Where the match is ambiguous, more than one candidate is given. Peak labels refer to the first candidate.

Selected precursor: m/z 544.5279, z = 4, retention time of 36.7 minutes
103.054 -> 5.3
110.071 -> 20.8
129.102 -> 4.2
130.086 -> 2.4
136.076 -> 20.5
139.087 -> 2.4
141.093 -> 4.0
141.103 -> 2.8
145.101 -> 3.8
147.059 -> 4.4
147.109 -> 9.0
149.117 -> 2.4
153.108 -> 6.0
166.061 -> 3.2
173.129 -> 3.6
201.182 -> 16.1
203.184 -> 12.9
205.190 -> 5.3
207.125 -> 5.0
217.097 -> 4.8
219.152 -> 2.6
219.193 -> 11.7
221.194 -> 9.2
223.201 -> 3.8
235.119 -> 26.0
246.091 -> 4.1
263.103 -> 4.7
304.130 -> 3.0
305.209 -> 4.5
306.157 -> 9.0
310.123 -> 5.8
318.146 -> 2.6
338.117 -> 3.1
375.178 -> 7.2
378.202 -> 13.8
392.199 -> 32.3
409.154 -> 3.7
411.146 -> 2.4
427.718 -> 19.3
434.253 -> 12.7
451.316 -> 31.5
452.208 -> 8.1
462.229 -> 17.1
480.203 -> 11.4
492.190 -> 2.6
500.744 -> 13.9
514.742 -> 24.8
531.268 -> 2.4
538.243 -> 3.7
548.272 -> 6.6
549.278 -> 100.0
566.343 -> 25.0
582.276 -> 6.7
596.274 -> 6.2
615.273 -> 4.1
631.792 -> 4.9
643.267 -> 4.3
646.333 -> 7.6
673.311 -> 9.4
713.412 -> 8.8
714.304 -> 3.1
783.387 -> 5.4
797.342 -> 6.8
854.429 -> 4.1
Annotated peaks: 110.071: imm. H, 136.076: imm. Y, 207.125: internal-PH-28, 235.119: internal-PH, 246.091: internal-AC[+71.0371], 263.103: internal-FD, 305.209: cleaved tag, 306.157: internal-PHA, 310.123: internal-C[+71.0371]Y-28, 338.117: internal-C[+71.0371]Y, 392.199: b4^2, 409.154: internal-AC[+71.0371]Y, 427.718: b5^2, 434.253: b1, 451.316: y1, 480.203: internal-PHAC[+71.0371], 514.742: b6^2, 531.268: b2-18, 549.278: b2, 566.343: y2, 596.274: b7^2, 631.792: b8^2, 643.267: internal-PHAC[+71.0371]Y, 646.333: b3, 673.311: b9-18^2, 713.412: y3, 714.304: internal-PHAC[+71.0371]YA, 783.387: b4, 854.429: b5
First choice: [+304.2054]-EDPHAC[+71.0371]YATVFDK[+304.2054]
Reliability: highly likely
Calculated mass: 2174.0928 Da; Intensity explained: 66%; Bond coverage: 11 of 12; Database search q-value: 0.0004; Neutral mass: 2174.082 Da; Order not fixed by the main ion series: T9-V10

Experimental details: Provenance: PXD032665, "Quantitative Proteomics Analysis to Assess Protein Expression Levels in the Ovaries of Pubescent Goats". Species of origin: Capra hircus. Conditions of this sample: strain: Anhui white goat; material: ovary; itraq mix: prepubertal and pubertal ovaries. Protease: trypsin. The instrument was Q Exactive HF.